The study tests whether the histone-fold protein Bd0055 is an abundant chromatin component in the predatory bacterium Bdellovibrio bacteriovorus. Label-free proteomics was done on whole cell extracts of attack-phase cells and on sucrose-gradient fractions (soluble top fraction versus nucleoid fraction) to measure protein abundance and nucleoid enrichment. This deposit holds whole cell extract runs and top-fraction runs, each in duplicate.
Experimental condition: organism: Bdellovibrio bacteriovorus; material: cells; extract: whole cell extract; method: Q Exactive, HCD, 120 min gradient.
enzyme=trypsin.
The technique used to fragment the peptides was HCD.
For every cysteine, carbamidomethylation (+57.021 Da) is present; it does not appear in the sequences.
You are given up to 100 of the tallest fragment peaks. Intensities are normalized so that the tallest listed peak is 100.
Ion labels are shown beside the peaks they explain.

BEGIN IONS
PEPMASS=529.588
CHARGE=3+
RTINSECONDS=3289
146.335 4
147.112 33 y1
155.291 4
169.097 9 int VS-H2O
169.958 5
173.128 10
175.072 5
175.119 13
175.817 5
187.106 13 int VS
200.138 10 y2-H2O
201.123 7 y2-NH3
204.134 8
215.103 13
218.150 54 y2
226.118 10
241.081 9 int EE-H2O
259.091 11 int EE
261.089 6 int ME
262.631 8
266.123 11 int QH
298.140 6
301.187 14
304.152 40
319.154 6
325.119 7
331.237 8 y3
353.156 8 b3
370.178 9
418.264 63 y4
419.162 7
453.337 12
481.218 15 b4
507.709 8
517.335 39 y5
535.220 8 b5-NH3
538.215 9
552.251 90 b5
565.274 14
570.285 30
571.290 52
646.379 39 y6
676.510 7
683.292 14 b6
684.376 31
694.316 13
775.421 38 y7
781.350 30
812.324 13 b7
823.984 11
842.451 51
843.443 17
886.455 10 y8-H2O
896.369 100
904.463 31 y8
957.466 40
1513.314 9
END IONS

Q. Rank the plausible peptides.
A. SQHQAMEEEVSIAK - secure, 99%

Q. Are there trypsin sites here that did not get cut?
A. It has none.

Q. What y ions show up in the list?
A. y1, y2, y3, y4, y5, y6, y7 and y8.

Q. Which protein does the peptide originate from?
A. Outer membrane export factor (tolC, Q6MPG7, Bdellovibrio bacteriovorus), residues 261 to 274.

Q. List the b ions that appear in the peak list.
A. b3, b4, b5, b6 and b7.